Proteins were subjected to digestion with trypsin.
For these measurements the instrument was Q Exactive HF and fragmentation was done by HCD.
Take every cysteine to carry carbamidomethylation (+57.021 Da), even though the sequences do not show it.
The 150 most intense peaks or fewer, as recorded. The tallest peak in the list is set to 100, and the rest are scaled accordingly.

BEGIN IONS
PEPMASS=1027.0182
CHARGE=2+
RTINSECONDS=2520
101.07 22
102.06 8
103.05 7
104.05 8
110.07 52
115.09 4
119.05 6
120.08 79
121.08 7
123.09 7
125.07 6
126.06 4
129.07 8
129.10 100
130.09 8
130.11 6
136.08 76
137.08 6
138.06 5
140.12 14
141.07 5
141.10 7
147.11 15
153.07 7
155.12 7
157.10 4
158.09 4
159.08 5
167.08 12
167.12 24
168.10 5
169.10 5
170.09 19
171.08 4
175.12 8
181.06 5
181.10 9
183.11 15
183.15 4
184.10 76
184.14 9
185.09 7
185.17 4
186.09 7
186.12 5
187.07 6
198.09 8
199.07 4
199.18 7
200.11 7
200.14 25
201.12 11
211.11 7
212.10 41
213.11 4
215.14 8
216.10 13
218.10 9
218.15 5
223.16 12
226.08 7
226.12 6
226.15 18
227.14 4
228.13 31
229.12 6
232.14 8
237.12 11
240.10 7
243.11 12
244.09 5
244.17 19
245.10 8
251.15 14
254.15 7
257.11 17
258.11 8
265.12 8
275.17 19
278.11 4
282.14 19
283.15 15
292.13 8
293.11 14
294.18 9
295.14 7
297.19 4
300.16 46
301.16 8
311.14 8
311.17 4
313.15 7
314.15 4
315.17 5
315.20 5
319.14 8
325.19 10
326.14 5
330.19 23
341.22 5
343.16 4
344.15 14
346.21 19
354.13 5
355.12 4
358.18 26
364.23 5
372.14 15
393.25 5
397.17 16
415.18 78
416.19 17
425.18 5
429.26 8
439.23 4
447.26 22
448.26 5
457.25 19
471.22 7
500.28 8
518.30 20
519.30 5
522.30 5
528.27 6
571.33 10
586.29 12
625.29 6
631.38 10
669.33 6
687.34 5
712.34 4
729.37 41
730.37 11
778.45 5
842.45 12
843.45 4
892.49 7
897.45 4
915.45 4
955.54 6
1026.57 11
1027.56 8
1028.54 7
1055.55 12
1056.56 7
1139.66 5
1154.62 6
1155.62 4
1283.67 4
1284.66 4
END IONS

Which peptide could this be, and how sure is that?
AK(+100.02)DINQEVYNFLATAGAK 0.99

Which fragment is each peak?
ion	m/z
y1-H2O	129.10
imm(F)	120.08
b3	415.18
imm(Y)	136.08
b2	300.16
y2-H2O	200.14
imm(Q)	101.07
y5	447.26
y6	518.30
b2-H2O	282.14
y3	275.17
y4	346.21
b3 M+1	416.19
b3-H2O	397.17
y1	147.11
y10	1055.55
y2-NH3	201.12
y7	631.38
b2 M+1	301.16
imm(E)	102.06
y1-NH3	130.09
imm(F) M+1	121.08
y9	892.49
y10 M+1	1056.56
AGA internal	200.11
DINQ internal	471.22
y11	1154.62
b5-NH3	625.29
y1-H2O M+1	130.11
imm(Y) M+1	137.08
b4	528.27
y6 M+1	519.30
y8	778.45
y5 M+1	448.26
y2	218.15
YNF internal	425.18
DIN internal	343.16
y12	1283.67
y12 M+1	1284.66
y11 M+1	1155.62

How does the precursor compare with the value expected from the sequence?
Calculated m/z 1027.0155 implies an error of +2.7 ppm.

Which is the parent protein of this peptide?
Aconitate hydratase, mitochondrial (Aco2, Q99KI0), residues 143 to 160.

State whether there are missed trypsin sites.
Missed sites: 0.